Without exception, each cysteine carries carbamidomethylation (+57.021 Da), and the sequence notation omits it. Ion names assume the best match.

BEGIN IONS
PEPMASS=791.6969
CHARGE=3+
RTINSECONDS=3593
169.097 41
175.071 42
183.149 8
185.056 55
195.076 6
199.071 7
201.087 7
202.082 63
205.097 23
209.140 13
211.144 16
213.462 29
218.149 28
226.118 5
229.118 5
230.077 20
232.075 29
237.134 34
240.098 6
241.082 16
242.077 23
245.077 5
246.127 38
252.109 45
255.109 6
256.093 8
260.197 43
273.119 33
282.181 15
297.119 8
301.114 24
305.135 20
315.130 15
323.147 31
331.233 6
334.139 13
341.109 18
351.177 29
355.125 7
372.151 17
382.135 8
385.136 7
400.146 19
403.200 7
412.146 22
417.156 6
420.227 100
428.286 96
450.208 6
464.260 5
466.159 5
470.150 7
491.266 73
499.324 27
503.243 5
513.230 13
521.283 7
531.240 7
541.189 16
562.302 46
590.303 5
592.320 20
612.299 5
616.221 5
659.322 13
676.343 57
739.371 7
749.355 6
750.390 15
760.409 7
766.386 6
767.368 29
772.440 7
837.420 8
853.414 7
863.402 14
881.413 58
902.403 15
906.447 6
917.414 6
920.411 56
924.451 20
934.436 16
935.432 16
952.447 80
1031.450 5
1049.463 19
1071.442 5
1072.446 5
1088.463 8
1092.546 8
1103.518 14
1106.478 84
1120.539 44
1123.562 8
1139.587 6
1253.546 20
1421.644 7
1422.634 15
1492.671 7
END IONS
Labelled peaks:
m/z 260.197: y2 +LK
m/z 420.227: y3 +C
m/z 491.266: y4 +A
m/z 562.302: y5 +A
m/z 676.343: y6 +N
m/z 920.411: y8 +ED
m/z 1049.463: y9 +E
m/z 1106.478: y10 +G
m/z 1253.546: y11 +F
m/z 1421.644: y13 +PA
m/z 1492.671: y14 +A
m/z 531.240: b6
m/z 767.368: b8 +VH
m/z 881.413: b9 +N
m/z 952.447: b10 +A
m/z 1120.539: b12 +PA
m/z 403.200: y3-NH3
m/z 659.322: y6-NH3
m/z 902.403: y8-H2O
m/z 1031.450: y9-H2O
m/z 1088.463: y10-H2O
m/z 185.056: b2-H2O
m/z 242.077: b3-H2O
m/z 400.146: b5-H2O
m/z 513.230: b6-H2O
m/z 612.299: b7-H2O
m/z 749.355: b8-H2O
m/z 863.402: b9-H2O
m/z 934.436: b10-H2O
m/z 1103.518: b12-NH3
m/z 175.071: a2
m/z 503.243: a6
m/z 739.371: a8
m/z 853.414: a9
m/z 924.451: a10
m/z 1092.546: a12
m/z 169.097: int AP
m/z 202.082: int DN-CO
m/z 205.097: int FG
m/z 209.140: int VH-CO
m/z 230.077: int DN
m/z 232.075: int AC
m/z 237.134: int VH
m/z 245.077: int ED
m/z 252.109: int HN
m/z 301.114: int DNA
m/z 323.147: int HNA
m/z 334.139: int FGE
m/z 351.177: int VHN
m/z 372.151: int DNAA
m/z 417.156: int NAAC
m/z 464.260: int IVHN
m/z 935.432: b10-H2O 13C
Peptide call: DSGTGIVHNAPAFGEEDNAACLK, 99%
Mods: only the fixed ones
Elemental formula: C99H153N29O37S
Mass error: -0.6 ppm
Bond coverage: 13 of 22
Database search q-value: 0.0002
Precursor neutral mass: 2372.069 Da
Termini: one end was not made by the enzyme
Order not fixed by the main ion series: D1-I6, V7-H8, P11-A12, E16-D17, L22-K23

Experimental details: Organism: Saccharomyces cerevisiae. Experimental condition: medium: YPD. Digestion: trypsin. Data were collected on Q Exactive HF.